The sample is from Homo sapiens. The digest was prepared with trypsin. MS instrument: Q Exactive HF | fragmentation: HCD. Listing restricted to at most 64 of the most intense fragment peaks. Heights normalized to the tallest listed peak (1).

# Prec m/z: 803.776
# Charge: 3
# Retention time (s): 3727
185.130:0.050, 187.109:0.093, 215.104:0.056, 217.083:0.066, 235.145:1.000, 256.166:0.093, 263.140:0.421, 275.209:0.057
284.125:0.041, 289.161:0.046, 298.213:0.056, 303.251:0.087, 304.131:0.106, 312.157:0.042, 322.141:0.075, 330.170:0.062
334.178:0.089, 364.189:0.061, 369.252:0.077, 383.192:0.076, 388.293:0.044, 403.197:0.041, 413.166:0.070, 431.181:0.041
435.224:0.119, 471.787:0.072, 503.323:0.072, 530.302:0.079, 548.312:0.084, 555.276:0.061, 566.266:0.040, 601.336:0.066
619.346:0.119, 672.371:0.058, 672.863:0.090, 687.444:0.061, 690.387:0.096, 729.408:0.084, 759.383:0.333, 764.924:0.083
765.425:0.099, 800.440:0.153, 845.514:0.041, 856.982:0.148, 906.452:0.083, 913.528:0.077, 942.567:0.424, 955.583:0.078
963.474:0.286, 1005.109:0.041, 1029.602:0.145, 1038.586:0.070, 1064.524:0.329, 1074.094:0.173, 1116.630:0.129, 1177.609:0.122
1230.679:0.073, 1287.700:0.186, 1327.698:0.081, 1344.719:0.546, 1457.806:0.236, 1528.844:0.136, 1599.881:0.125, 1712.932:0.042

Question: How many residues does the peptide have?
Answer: Residues: 23.

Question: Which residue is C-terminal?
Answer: Lysine (K).

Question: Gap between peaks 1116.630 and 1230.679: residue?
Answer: The spacing comes out at 114.049. That corresponds to asparagine (N), residue mass 114.043.

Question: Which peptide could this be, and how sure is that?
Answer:
1) YVASYLLAALGGNSSPSAK[Propionyl]DIKK [0.90]

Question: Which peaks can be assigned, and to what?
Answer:
275.21: y2
388.29: y3
503.32: y4
687.44: y5
845.51: y7
942.57: y8
471.79: y8++
1029.60: y9
1116.63: y10
1230.68: y11
1287.70: y12
1344.72: y13
672.86: y13++
1457.81: y14
729.41: y14++
1528.84: y15
764.92: y15++
1599.88: y16
800.44: y16++
856.98: y17++
913.53: y18++
1038.59: y20++
1074.09: y21++
263.14: b2
334.18: b3
1327.70: y13-NH3
403.20: b4-H2O
566.27: b5-H2O
235.15: a2
185.13: int LA
256.17: int AK[Propionyl]
298.21: int LLA
304.13: int ASY-H2O
322.14: int ASY
364.19: int SYL
369.25: int LLAA
435.22: int ASYL
765.43: y15++ isotope

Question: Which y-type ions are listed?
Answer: y2, y3, y4, y5, y7, y8, y9, y10, y11, y12, y13, y14, y15, y16, y17, y18, y20 and y21.

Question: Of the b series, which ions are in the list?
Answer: b2 and b3.

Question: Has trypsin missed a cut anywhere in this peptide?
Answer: Yes, 1; the enzyme did not cut after K22.

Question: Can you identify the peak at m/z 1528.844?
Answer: m/z 1528.844 is y15: the last 15 residues (ALGGNSSPSAKDIKK), charge 1+.